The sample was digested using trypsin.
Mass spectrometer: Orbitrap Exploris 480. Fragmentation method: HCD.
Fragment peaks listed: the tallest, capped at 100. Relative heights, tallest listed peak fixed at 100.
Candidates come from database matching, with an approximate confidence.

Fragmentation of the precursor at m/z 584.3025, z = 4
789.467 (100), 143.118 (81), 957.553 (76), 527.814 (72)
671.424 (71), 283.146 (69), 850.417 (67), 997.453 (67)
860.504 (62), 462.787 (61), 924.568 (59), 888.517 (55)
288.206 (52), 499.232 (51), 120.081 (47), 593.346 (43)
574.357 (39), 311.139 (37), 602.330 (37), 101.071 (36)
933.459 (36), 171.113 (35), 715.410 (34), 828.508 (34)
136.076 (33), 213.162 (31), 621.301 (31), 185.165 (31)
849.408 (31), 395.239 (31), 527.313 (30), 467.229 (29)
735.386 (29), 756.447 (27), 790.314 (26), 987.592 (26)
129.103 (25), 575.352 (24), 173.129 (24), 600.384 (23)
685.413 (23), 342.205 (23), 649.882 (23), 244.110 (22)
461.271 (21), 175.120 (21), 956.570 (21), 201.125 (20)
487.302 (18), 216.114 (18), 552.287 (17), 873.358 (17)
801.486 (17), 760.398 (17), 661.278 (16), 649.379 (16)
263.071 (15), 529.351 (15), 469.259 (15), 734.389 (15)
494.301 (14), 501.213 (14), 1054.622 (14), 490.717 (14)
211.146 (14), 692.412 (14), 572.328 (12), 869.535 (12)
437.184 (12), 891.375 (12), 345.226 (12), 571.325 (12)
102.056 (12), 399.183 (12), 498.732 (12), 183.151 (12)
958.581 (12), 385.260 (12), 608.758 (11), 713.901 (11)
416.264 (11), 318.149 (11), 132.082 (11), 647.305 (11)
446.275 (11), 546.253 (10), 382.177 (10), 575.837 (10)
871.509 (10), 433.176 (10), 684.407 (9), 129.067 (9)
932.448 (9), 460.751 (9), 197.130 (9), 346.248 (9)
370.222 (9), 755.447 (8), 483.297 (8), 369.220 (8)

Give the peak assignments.
y3 +AKK 346.248 | y4 +D 461.271 | y5 +L 574.357 | y7 +NI 801.486 | y8 +S 888.517 | y9 +V 987.592 | y9^2 494.301 | b3 +NFH 399.183 | b4 +F 546.253 | b5 +D 661.278 | b6 +E 790.314 | b7 +T 891.375 | y1-H2O 129.103 | y8-NH3 871.509 | y12-H2O^2 649.379 | y12-NH3^2 649.882 | y13-NH3^2 713.901 | b2-H2O 244.110 | b7-H2O 873.358 | b7-H2O^2 437.184 | b8-H2O^2 501.213 | b10-H2O^2 608.758 | imm Q 101.071 | imm E 102.056 | imm F 120.081

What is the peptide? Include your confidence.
{"NFHFDETQQSLVSNILDAKK": "99%"}
Another precursor seems to contribute: IPSLALADLPR/2 at m/z 583.35, with y1 175.120 | b2 211.146 | y3 385.260 | y5 571.325 | y6 684.407 | y7 755.447